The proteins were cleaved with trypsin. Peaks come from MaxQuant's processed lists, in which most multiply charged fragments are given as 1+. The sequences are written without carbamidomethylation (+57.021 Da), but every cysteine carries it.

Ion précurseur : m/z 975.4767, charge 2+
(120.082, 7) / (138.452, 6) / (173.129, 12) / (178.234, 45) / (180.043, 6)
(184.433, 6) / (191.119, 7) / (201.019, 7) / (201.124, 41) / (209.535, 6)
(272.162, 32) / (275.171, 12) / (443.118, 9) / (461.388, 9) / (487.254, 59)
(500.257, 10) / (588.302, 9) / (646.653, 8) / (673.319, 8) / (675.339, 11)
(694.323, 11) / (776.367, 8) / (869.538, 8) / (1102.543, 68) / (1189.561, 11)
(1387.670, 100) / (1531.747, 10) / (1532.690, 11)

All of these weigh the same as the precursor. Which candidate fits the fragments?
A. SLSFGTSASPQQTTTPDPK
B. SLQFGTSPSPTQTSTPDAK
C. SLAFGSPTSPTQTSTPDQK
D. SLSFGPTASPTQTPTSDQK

Option C: SLAFGSPTSPTQTSTPDQK. b and y ions matched: 1 for A, 1 for B, 11 for C and 6 for D.

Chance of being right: 0.99
What each peak is:
ion	m/z
y2	275.171
y4	487.254
y5	588.302
y6	675.339
y7	776.367
y10	1102.543
y11	1189.561
y13	1387.670
y15	1531.747
b2	201.124
b3	272.162
a2	173.129
imm F	120.082